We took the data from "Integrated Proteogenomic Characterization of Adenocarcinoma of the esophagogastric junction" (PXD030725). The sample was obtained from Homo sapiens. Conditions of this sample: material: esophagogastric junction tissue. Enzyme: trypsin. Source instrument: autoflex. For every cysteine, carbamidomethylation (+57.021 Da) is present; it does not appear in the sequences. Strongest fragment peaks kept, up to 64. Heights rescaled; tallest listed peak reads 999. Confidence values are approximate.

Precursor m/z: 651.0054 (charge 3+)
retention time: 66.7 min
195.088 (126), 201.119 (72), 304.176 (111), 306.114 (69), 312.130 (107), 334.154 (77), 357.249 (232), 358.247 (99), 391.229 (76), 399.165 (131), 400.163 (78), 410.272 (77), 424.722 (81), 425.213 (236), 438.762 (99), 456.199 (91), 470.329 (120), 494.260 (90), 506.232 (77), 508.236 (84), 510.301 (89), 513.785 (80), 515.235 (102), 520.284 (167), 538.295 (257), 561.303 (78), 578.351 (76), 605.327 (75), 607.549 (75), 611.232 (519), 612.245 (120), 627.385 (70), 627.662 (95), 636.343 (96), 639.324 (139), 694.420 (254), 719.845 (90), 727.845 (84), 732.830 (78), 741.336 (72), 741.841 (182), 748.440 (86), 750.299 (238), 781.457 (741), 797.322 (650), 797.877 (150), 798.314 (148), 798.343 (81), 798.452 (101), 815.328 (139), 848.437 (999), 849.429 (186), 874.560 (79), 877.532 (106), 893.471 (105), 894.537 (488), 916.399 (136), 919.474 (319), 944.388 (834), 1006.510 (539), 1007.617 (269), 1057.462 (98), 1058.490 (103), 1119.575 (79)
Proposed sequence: GHATDEWFLLSSHIPLK [99%]
PTMs: none | Chemical formula: C91H135N23O25 | Monoisotopic mass: 1949.9999 Da | Precursor error: -2.9 ppm | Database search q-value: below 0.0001 | Protein: Ras GTPase-activating protein 1 (RASA1, P20936) | Precursor neutral mass: 1949.994 Da | Residues whose order the peaks leave open: G1-H2, A3-E6, S12-H13, P15-K17
Peaks accounted for: 357.249 -> y3 | 470.329 -> y4 | 694.420 -> y6 | 781.457 -> y7 | 391.229 -> y7²⁺ | 894.537 -> y8 | 1007.617 -> y9 | 195.088 -> b2 | 611.232 -> b6 | 797.322 -> b7 | 399.165 -> b7²⁺ | 944.388 -> b8 | 1057.462 -> b9 | 741.336 -> b13²⁺ | 797.877 -> b14²⁺ | 438.762 -> y8-H2O²⁺ | 312.130 -> int SSH | 334.154 -> int WF | 425.213 -> int LSSH